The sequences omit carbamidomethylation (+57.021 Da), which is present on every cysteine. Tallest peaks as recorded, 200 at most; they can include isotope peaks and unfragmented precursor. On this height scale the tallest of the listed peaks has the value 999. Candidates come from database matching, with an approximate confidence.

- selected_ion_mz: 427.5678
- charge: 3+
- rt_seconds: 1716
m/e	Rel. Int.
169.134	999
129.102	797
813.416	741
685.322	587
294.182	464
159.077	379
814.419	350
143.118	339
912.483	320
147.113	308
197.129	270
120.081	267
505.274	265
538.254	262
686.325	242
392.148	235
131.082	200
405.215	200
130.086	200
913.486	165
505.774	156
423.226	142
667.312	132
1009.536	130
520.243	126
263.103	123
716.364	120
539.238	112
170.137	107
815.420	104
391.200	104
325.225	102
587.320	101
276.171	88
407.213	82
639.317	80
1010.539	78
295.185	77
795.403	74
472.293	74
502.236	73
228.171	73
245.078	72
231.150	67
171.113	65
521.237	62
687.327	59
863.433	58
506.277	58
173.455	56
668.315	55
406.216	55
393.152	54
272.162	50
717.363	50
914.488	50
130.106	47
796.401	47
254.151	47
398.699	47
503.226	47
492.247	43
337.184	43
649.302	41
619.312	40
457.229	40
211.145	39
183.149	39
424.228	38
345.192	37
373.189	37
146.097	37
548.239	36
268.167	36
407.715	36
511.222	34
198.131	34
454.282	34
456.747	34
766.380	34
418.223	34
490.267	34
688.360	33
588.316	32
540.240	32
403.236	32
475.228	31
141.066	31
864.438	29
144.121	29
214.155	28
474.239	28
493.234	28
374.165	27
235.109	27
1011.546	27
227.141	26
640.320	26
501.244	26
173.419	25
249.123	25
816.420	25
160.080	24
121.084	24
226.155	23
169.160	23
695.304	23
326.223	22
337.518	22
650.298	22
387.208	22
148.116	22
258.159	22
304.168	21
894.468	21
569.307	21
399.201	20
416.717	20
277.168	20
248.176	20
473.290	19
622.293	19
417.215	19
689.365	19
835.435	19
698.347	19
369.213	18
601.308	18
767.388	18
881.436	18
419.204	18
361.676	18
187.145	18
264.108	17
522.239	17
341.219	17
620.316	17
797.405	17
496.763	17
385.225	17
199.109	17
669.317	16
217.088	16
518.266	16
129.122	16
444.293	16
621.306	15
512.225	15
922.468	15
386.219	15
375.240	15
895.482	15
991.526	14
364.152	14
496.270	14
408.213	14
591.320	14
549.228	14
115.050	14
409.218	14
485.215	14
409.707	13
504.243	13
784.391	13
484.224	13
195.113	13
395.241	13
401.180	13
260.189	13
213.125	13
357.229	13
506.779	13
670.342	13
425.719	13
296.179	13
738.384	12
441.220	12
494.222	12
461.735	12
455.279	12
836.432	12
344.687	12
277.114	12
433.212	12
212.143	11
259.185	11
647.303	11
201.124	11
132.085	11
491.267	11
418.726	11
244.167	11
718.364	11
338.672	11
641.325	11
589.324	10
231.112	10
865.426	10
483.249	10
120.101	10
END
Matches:
1. TGLPVKFDEFK	99%
PTMs: none
Calculated mass: 1279.6812 Da
Error: +0.3 ppm
Explained intensity: 81%
Residues the ladder does not order: T1-G2
Annotation: 120.081 is imm. F; 121.084 is imm. F isotope; 129.102 is y_1-H2O; 130.086 is y_1-NH3; 130.106 is y_1-H2O isotope; 131.082 is a_2; 132.085 is a_2 isotope; 141.066 is b_2-H2O; 143.118 is int(GL-CO); 144.121 is int(GL-CO) isotope; 147.113 is y_1; 148.116 is y_1 isotope; 159.077 is b_2; 160.080 is b_2 isotope; 169.134 is int(PV-CO); 170.137 is int(PV-CO) isotope; 171.113 is int(GL); 183.149 is int(LP-CO); 197.129 is int(PV); 198.131 is int(PV) isotope; 211.145 is int(LP); 228.171 is int(VK); 235.109 is int(FD-CO); 244.167 is a_3; 245.078 is int(DE); 254.151 is b_3-H2O; 263.103 is int(FD); 264.108 is int(FD) isotope; 268.167 is int(GLP); 272.162 is b_3; 276.171 is y_2-H2O; 294.182 is y_2; 295.185 is y_2 isotope; 325.225 is int(PVK); 337.184 is y_8^3+; 337.518 is y_8^3+ isotope; 341.219 is a_4; 369.213 is b_4; 375.240 is int(VKF); 391.200 is int(KFD); 392.148 is int(FDE); 393.152 is int(FDE) isotope; 398.699 is y_6-NH3^2+; 399.201 is y_6-NH3^2+ isotope; 405.215 is y_3-H2O; 406.216 is y_3-H2O isotope; 407.213 is y_6^2+; 407.715 is y_6^2+ isotope; 408.213 is y_6^2+ 2nd isotope; 423.226 is y_3; 424.228 is y_3 isotope; 456.747 is y_7^2+; 472.293 is int(PVKF); 490.267 is int(VKFD); 491.267 is int(VKFD) isotope; 496.270 is y_8-H2O^2+; 496.763 is y_8-NH3^2+; 505.274 is y_8^2+; 505.774 is y_8^2+ isotope; 506.277 is y_8^2+ 2nd isotope; 506.779 is y_8^2+ 3rd isotope; 520.243 is y_4-H2O; 538.254 is y_4; 587.320 is int(PVKFD); 667.312 is y_5-H2O; 668.315 is y_5-H2O isotope; 669.317 is y_5-H2O 2nd isotope; 685.322 is y_5; 686.325 is y_5 isotope; 687.327 is y_5 2nd isotope; 716.364 is int(PVKFDE); 717.363 is int(PVKFDE) isotope; 718.364 is int(PVKFDE) 2nd isotope; 795.403 is y_6-H2O; 796.401 is y_6-H2O isotope; 797.405 is y_6-H2O 2nd isotope; 813.416 is y_6; 814.419 is y_6 isotope; 815.420 is y_6 2nd isotope; 816.420 is y_6 3rd isotope; 894.468 is y_7-H2O; 912.483 is y_7; 913.486 is y_7 isotope; 914.488 is y_7 2nd isotope; 991.526 is y_8-H2O; 1009.536 is y_8; 1010.539 is y_8 isotope; 1011.546 is y_8 2nd isotope

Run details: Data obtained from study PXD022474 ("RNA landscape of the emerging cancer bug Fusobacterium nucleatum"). The sample originates from Fusobacterium nucleatum subsp. nucleatum ATCC 23726. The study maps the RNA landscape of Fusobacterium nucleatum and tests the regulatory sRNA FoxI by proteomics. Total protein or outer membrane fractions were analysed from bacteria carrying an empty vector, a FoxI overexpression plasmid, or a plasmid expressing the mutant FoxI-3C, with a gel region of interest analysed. Conditions of this sample: strain: ATCC 23726. The protease used was trypsin. The measurements used Orbitrap Fusion as the mass spectrometer and HCD for fragmentation.